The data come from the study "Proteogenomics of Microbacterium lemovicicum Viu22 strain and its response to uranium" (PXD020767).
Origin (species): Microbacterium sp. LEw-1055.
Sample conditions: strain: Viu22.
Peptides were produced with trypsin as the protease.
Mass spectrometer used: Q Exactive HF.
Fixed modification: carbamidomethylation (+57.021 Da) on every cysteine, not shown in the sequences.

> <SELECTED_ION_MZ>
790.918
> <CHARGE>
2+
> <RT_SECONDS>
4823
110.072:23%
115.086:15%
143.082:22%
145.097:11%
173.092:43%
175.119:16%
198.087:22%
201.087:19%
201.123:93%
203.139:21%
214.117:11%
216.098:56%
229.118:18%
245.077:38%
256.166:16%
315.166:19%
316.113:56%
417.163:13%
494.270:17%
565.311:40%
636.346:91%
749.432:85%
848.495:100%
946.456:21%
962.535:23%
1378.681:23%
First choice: AAIATHALVNTAEDLA
Confidence: 0.99
PTMs: none | Calculated monoisotopic mass: 1579.8206 Da | Bonds covered: 8 of 15 | Observed mass: 1579.821 Da
Peak annotations: 848.495 is b9, 201.123 is int. DL-CO, 636.346 is b7, 749.432 is b8, 316.113 is int. AED, 216.098 is int. NT, 173.092 is int. AT, 565.311 is b6, 245.077 is int. ED, 1378.681 is b14, 962.535 is b10, 110.072 is imm. H, 143.082 is b2, 198.087 is int. NT-H2O, 203.139 is y2, 315.166 is int. VNT, 201.087 is int. AE, 229.118 is int. DL, 256.166 is b3, 115.086 is a2, 417.163 is int. TAED, 145.097 is int. AT-CO, 214.117 is int. VN